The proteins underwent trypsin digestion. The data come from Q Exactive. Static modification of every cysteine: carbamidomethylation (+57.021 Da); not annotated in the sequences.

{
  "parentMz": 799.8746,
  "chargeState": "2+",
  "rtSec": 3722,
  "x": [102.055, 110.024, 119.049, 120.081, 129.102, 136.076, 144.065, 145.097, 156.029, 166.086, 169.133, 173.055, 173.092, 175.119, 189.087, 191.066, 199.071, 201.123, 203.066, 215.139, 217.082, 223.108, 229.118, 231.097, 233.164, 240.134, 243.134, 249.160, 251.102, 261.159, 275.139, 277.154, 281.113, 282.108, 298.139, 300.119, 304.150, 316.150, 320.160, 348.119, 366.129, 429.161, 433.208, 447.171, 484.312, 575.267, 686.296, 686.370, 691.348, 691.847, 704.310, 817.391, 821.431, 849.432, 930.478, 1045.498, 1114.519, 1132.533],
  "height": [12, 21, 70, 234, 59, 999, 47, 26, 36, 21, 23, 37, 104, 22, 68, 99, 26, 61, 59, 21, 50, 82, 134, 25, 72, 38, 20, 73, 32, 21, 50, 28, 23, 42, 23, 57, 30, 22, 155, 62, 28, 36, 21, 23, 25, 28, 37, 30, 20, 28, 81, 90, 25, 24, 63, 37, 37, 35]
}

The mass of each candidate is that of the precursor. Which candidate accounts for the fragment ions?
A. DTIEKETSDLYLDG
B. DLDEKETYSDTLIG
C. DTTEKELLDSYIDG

DTTEKELLDSYIDG (C). Count the b and y ions that match: 6 for A, 1 for B and 10 for C.

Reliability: 0.99
Labelled peaks:
- immonium E, 102.055
- immonium Y, 136.076
- y2-H2O, 173.055
- a2, 189.087
- y2, 191.066
- b2-H2O, 199.071
- internal LD-CO, 201.123
- internal DS, 203.066
- internal EL-CO, 215.139
- b2, 217.082
- internal SY-CO, 223.108
- internal LD, 229.118
- internal TE, 231.097
- internal EL, 243.134
- internal YI-CO, 249.160
- internal SY, 251.102
- internal YI, 277.154
- internal LDS-H2O, 298.139
- b3-H2O, 300.119
- y3, 304.150
- internal LDS, 316.150
- internal DSY-H2O, 348.119
- internal DSY, 366.129
- b4-H2O, 429.161
- b4, 447.171
- internal KELL, 484.312
- b5, 575.267
- b6-H2O, 686.296
- b6, 704.310
- b7, 817.391
- b8, 930.478
- b9, 1045.498
- b10-H2O, 1114.519
- b10, 1132.533